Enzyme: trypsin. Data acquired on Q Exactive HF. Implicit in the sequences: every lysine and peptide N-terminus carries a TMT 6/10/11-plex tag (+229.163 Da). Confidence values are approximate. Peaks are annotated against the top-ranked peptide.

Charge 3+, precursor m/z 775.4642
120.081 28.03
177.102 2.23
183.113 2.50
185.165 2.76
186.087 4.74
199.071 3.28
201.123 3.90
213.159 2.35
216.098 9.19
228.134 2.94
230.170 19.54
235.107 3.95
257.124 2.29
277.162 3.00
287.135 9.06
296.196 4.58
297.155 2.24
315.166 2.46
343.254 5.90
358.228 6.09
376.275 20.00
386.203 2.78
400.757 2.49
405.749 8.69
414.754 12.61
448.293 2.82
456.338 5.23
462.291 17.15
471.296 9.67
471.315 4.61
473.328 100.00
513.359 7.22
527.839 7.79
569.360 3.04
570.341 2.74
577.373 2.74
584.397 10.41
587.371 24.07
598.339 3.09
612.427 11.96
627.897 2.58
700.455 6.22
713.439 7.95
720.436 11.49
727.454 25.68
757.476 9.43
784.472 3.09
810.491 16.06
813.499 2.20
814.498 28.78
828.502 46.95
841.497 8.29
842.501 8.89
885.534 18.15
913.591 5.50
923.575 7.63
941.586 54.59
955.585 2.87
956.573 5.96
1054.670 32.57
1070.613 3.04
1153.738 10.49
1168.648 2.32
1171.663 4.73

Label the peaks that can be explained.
{"473.328": "y2", "941.586": "b7", "828.502": "b6", "1054.670": "b8", "814.498": "y6", "727.454": "b5", "587.371": "y3", "376.275": "y1", "230.170": "whole tag", "885.534": "y7", "810.491": "b6-H2O", "612.427": "b4", "1153.738": "b9", "757.476": "y5", "216.098": "internal-TN", "287.135": "internal-TNA", "923.575": "b7-H2O", "513.359": "b3", "700.455": "y4", "956.573": "y8", "343.254": "b1", "913.591": "a7", "456.338": "b2", "186.087": "internal-NA", "1171.663": "y10", "201.123": "internal-VT", "1070.613": "y9", "569.360": "y3-H2O", "228.134": "internal-LN", "386.203": "internal-VTNA", "185.165": "internal-LV-CO", "570.341": "y3-NH3", "183.113": "internal-VT-H2O", "315.166": "internal-VTN", "213.159": "internal-LV", "257.124": "internal-NAA", "297.155": "internal-VTN-H2O"}

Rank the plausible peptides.
1. LLGVDTLLVTNAAGGLNPK | very high, 99%

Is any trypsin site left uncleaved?
There are none.

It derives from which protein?
Purine nucleoside phosphorylase (LOC100072592, F7AZD1), residues 105 to 123.